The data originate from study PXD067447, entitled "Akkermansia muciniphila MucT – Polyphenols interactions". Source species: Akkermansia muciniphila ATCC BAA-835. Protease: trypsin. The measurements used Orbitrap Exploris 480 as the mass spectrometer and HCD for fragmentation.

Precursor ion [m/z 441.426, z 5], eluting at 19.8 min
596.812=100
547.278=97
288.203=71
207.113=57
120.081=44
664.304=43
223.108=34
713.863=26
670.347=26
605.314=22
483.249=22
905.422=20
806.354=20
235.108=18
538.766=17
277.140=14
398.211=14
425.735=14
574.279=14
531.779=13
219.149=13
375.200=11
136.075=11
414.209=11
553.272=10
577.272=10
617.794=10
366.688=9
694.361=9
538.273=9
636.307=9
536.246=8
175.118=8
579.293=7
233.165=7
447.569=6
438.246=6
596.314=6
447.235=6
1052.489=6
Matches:
1) SYREQISFVQDRPGHDLR (near certain, 99%)
Molecular formula: C95H147N31O30
Cleavages seen: 11 of 17
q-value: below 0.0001
Protein: dTDP-glucose 4,6-dehydratase (Amuc_0209, B2UMA4)
Residues the ladder does not order: S1-E4, P13-D16
Marked peaks: y1 at 175.118, y2 at 288.203, y6 at 694.361, y7^2+ at 425.735, y8^2+ at 483.249, y9^2+ at 547.278, y10^2+ at 596.812, y10^3+ at 398.211, y11^2+ at 670.347, y11^3+ at 447.235, y12^2+ at 713.863, b4 at 536.246, b5 at 664.304, y9-18^2+ at 538.273, y9-17^2+ at 538.766, a2 at 223.108, a5 at 636.307, internal-SF-28 at 207.113, internal-SF at 235.108, internal-FVQ at 375.200, internal-REQ at 414.209, internal-YREQ at 577.272, F immonium at 120.081, Y immonium at 136.075, y11^3+ iso1 at 447.569